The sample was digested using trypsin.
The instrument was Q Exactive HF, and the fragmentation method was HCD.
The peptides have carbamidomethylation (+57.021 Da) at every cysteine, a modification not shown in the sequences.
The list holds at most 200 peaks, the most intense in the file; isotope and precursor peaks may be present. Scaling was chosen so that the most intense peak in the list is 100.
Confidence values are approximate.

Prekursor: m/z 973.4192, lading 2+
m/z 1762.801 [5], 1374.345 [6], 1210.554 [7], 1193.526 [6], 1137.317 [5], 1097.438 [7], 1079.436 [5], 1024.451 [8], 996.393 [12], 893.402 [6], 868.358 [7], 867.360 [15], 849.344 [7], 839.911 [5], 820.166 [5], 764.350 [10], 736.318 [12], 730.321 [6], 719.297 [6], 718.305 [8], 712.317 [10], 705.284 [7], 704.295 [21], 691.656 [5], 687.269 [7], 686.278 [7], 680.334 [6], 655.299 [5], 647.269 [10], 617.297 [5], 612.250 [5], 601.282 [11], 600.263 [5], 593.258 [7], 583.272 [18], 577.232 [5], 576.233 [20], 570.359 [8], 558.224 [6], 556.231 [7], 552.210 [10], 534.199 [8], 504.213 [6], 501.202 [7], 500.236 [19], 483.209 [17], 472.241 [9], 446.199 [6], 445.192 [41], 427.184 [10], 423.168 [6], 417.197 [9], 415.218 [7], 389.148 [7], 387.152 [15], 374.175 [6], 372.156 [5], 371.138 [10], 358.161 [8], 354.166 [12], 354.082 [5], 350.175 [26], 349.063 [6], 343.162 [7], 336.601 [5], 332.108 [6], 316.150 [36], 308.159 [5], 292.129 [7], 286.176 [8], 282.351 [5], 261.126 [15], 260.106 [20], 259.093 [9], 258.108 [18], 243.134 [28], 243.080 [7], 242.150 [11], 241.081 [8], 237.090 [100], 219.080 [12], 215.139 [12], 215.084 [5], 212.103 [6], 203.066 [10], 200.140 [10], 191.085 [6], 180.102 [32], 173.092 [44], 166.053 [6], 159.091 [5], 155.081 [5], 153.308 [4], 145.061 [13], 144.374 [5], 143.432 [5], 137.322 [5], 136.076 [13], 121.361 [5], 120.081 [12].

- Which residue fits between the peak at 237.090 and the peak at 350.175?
  The difference is 113.085, which corresponds to leucine or isoleucine (L/I), residue mass 113.084.

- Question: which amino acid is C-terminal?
  A (alanine).

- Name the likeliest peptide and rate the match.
  SDLEMQYETLQEELM(+15.99)A - very strong, 99%

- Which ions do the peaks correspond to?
  237.090 (y2), 173.092 (y2-CH4SO), 445.192 (b4), 316.150 (b3), 350.175 (y3), 704.295 (b6), 576.233 (b5), 500.236 (internal LQEE), 867.360 (b7), 387.152 (internal QEE), 136.076 (immonium Y), 996.393 (b8), 736.318 (y6), 219.080 (y2-H2O), 427.184 (b4-H2O), 371.138 (internal EMQ-H2O), 552.210 (internal EMQY), 203.066 (b2), 417.197 (a4), 472.241 (internal ETLQ), 286.176 (y3-CH4SO), 718.305 (y6-H2O), 358.161 (internal DLE), 687.269 (b6-NH3), 868.358 (b7 iso1), 1097.438 (b9), 415.218 (y4-CH4SO), 849.344 (b7-H2O), 389.148 (internal EMQ), 686.278 (b6-H2O), 719.297 (y6-NH3), 558.224 (b5-H2O), 423.168 (internal MQY), 374.175 (internal LEM), 446.199 (b4 iso1), 1079.436 (b9-H2O), 577.232 (b5 iso1)

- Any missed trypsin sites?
  None.

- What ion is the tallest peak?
  The identity of the m/z 237.090 peak is y2: the last 2 residues (MA), charge 1+.

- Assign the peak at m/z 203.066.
  The identity of the m/z 203.066 peak is b2: the first 2 residues (SD), charge 1+.